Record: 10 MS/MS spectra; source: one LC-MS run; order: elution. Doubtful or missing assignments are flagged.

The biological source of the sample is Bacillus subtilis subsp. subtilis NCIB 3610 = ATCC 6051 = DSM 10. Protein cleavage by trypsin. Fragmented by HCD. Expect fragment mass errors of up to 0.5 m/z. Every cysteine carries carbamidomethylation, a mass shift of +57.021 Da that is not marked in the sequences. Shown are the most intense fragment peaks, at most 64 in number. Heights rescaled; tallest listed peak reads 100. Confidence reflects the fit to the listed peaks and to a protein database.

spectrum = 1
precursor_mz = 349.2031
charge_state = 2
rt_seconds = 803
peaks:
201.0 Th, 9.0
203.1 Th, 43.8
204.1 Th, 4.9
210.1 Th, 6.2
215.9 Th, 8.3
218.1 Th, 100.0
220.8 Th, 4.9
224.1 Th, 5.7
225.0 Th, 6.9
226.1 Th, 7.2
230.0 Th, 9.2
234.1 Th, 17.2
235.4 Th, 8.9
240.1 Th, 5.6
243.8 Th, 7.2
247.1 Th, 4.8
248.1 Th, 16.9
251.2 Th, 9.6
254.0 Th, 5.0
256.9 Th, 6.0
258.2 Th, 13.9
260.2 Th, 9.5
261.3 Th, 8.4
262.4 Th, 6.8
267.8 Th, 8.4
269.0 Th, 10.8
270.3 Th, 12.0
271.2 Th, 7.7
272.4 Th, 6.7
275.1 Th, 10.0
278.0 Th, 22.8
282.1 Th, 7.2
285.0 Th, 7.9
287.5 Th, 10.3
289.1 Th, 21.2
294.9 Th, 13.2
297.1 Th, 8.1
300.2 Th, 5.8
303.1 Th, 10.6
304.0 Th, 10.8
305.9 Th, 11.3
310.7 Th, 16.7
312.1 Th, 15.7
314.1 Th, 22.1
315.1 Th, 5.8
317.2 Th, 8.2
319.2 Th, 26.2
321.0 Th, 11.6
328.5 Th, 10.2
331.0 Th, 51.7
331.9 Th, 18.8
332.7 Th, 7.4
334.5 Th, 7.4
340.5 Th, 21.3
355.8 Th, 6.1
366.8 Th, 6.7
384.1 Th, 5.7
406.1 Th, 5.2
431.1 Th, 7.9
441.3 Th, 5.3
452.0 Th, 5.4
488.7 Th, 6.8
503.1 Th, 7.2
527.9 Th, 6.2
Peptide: none found

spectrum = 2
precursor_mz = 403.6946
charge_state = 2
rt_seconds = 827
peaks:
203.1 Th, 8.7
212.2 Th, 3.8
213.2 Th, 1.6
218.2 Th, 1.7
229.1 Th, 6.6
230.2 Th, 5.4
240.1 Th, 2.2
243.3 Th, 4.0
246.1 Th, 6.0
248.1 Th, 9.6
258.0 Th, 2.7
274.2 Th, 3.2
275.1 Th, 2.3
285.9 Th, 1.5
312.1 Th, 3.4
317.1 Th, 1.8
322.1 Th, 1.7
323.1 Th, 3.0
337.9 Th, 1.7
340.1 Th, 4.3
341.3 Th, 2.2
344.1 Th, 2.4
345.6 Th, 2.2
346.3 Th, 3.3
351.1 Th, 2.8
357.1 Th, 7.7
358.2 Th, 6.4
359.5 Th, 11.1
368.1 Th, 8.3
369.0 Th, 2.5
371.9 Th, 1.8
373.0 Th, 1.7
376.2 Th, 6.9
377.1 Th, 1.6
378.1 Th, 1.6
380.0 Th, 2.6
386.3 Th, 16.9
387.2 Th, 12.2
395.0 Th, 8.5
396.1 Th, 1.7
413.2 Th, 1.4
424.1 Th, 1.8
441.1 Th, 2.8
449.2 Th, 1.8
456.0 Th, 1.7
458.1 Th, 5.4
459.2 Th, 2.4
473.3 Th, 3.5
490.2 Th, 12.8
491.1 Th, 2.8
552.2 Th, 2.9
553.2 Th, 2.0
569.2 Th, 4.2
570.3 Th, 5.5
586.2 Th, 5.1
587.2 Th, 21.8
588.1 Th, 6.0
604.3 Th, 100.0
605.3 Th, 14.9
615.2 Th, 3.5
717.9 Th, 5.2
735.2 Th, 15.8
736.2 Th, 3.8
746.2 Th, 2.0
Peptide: AMNNQTK, probable, 90%
Annotation: 248.1 is y2 | 376.2 is y3 | 490.2 is y4 | 604.3 is y5 | 735.2 is y6 | 368.1 is y6++ | 203.1 is b2 | 473.3 is y4-NH3 | 586.2 is y5-H2O | 587.2 is y5-NH3 | 395.0 is precursor-H2O++ | 377.1 is y3 isotope | 491.1 is y4 isotope | 588.1 is y5-NH3 isotope | 605.3 is y5 isotope | 736.2 is y6 isotope

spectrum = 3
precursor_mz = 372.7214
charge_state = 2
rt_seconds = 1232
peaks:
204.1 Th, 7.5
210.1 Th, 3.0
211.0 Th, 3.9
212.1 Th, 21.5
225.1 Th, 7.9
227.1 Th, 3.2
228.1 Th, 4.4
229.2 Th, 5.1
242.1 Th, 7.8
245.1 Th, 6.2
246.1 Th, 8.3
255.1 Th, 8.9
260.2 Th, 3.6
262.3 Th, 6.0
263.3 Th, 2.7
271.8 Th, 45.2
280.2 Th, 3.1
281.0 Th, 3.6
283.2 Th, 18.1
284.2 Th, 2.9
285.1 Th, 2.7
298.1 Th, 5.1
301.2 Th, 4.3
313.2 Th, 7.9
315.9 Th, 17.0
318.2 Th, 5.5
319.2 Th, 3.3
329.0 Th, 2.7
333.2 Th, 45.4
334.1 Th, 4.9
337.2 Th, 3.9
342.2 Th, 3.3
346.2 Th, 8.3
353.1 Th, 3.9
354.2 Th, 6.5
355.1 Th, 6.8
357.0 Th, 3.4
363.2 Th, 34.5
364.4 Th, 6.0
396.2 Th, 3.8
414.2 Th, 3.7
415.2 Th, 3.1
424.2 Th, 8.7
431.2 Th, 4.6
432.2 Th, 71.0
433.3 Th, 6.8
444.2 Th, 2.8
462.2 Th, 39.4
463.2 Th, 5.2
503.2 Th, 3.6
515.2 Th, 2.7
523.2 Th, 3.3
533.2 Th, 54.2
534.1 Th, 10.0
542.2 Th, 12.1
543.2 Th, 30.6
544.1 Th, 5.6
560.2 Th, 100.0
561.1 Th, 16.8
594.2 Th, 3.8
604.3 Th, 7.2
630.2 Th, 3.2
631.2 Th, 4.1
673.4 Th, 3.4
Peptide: ALQVSAR, probable, 85%; alternatively other, outside chance, 15%
Annotation: 246.1 is y2 | 333.2 is y3 | 432.2 is y4 | 560.2 is y5 | 673.4 is y6 | 313.2 is b3 | 228.1 is y2-H2O | 229.2 is y2-NH3 | 414.2 is y4-H2O | 433.3 is y4 isotope | 561.1 is y5 isotope

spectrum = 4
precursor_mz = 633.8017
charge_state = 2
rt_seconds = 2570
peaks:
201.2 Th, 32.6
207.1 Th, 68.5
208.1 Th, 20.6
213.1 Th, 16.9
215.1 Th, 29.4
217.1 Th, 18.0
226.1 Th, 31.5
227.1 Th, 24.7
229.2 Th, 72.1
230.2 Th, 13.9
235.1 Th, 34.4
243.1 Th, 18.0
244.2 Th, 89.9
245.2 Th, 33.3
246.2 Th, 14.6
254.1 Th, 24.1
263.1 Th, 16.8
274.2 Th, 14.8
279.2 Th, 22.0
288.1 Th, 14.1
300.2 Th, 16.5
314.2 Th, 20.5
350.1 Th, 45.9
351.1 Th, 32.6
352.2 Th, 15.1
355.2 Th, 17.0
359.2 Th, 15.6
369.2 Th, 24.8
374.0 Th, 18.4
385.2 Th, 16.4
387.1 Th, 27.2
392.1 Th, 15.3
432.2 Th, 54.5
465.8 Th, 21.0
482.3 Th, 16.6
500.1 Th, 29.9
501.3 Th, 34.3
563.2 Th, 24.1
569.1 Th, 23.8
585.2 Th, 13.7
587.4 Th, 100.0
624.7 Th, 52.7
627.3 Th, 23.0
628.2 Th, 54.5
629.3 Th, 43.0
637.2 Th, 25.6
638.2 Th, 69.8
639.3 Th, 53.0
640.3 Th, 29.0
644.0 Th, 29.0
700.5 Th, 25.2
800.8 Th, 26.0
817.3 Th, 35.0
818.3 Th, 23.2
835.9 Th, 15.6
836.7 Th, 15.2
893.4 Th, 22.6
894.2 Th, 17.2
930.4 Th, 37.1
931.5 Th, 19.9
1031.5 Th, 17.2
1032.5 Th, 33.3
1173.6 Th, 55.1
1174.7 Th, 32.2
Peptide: no peptide assigned

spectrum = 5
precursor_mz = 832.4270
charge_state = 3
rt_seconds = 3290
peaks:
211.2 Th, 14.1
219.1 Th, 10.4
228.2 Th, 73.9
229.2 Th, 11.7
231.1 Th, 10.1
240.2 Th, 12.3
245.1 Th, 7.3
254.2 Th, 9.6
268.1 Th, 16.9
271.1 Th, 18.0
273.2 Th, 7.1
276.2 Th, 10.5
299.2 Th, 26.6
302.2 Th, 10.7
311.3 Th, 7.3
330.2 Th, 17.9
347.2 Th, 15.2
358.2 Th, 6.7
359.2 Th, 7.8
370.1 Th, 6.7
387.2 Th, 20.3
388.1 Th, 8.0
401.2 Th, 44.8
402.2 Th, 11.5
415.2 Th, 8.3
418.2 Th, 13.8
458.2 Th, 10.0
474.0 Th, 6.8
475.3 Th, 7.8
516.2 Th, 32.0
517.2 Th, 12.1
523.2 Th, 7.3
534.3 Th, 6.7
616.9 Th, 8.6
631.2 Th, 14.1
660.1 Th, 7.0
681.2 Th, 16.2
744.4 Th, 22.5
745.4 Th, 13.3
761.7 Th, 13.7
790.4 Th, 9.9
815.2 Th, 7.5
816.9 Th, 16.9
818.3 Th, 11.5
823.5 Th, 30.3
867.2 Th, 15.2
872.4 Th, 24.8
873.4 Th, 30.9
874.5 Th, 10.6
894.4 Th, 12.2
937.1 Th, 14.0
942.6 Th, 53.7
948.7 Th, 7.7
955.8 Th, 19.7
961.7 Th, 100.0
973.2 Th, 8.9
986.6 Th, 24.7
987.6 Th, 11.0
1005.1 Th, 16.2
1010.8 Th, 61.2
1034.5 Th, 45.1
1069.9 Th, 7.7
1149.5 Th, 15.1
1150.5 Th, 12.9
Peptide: no peptide assigned

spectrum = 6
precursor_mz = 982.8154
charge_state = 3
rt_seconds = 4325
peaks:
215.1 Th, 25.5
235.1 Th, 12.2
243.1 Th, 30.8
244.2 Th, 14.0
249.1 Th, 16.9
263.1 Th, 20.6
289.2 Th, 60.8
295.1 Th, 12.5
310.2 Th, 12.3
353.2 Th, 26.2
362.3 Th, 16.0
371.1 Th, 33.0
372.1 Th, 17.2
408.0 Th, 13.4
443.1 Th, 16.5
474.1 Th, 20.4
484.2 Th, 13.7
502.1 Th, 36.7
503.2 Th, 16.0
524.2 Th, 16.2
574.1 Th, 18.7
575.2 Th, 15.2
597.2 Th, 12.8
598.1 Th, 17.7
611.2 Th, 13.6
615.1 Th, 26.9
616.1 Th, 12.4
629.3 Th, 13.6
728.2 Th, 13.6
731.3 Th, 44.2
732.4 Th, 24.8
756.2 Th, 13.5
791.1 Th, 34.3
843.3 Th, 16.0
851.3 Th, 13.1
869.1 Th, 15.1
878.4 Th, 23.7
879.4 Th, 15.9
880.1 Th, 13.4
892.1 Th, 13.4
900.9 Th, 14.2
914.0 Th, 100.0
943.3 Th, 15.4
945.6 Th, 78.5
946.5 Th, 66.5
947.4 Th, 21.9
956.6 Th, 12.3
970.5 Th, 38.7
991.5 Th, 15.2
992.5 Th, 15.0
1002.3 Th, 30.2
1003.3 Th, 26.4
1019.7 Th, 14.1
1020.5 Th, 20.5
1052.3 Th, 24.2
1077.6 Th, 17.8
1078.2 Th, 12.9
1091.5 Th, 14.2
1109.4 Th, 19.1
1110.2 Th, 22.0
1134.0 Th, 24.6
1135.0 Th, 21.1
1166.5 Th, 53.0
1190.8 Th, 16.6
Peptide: no peptide assigned

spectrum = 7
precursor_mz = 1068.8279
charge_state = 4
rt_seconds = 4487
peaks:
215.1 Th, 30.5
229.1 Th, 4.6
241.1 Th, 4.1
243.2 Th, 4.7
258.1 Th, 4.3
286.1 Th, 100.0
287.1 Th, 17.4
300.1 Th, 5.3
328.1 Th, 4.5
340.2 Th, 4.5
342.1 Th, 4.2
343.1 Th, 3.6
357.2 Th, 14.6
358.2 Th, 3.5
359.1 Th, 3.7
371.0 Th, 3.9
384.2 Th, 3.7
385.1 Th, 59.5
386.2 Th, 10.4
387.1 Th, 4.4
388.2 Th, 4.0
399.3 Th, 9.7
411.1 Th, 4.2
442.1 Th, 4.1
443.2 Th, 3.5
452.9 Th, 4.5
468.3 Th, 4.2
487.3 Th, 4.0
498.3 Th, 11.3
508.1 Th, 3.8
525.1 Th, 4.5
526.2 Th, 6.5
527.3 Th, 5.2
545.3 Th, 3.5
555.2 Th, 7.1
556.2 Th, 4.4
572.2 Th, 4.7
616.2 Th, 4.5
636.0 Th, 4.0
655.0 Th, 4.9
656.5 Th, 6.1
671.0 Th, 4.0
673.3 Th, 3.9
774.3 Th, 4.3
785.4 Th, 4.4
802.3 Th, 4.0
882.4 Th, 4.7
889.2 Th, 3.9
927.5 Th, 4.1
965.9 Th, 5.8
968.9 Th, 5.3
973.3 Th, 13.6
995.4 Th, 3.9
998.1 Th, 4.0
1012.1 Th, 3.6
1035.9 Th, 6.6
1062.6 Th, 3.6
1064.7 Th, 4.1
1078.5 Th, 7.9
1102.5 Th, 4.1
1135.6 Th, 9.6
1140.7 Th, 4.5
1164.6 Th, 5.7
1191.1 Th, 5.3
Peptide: no reliable match

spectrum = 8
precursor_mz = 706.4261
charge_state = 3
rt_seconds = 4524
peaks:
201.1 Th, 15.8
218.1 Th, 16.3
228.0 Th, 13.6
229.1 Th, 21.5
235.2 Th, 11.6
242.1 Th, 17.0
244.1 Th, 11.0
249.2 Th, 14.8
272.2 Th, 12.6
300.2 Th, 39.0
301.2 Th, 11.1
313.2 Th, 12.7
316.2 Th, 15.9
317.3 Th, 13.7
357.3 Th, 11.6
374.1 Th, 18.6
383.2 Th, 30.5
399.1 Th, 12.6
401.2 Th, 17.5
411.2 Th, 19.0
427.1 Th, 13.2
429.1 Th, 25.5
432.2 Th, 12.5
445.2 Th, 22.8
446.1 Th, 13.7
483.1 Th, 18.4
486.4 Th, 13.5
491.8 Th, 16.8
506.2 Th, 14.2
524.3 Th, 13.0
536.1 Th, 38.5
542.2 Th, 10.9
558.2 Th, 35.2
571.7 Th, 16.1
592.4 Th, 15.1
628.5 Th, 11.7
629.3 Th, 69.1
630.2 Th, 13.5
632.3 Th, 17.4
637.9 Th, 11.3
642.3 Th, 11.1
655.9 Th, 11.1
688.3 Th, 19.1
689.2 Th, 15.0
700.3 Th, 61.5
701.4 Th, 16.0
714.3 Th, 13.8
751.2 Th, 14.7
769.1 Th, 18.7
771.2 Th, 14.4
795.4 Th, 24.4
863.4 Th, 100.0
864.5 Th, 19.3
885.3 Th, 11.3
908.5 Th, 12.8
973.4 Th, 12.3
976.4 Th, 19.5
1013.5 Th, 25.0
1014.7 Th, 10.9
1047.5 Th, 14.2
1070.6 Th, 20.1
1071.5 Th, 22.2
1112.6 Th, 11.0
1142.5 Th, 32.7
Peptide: unknown

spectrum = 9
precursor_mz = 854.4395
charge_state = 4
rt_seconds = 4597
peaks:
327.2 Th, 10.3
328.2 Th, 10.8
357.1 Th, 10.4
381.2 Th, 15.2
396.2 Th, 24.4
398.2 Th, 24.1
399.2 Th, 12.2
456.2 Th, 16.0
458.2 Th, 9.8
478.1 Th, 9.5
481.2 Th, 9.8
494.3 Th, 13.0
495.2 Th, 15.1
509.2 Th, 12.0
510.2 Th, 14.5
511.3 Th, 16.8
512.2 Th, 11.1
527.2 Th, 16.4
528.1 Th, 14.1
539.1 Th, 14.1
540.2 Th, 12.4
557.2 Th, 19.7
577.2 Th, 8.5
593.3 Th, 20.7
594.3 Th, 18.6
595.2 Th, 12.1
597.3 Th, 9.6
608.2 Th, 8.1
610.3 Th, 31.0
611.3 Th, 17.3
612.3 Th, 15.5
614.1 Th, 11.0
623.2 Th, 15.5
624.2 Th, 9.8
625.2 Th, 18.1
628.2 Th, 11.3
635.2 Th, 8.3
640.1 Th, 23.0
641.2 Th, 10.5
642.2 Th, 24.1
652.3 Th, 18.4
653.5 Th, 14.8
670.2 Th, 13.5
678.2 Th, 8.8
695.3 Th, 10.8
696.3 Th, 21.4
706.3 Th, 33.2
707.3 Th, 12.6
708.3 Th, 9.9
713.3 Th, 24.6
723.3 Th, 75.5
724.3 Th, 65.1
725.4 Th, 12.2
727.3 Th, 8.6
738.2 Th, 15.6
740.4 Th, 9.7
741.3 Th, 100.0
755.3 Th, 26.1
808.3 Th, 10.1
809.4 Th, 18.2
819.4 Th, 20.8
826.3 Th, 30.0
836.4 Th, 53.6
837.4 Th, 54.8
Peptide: unknown

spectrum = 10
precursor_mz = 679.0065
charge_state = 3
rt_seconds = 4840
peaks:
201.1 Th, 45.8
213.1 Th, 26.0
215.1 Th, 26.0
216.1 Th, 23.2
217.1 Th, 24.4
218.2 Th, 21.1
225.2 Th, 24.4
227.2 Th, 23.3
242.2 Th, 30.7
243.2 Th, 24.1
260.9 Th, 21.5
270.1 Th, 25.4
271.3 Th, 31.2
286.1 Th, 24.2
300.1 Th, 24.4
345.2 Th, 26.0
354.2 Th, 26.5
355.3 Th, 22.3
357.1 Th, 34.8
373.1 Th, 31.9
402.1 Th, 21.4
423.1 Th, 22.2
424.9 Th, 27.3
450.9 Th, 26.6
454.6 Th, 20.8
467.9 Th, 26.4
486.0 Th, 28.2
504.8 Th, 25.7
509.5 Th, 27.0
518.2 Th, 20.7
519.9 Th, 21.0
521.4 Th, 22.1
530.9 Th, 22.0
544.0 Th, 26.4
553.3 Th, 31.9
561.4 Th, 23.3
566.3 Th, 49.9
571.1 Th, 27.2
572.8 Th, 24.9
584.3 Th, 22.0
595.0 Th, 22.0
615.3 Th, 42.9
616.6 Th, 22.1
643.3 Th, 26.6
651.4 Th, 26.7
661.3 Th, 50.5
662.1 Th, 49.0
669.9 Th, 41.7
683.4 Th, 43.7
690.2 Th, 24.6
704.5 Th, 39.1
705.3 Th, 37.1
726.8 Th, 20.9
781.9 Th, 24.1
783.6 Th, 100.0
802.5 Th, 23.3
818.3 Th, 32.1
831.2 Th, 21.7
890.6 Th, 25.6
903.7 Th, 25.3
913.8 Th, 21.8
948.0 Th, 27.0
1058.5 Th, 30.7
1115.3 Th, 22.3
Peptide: no confident match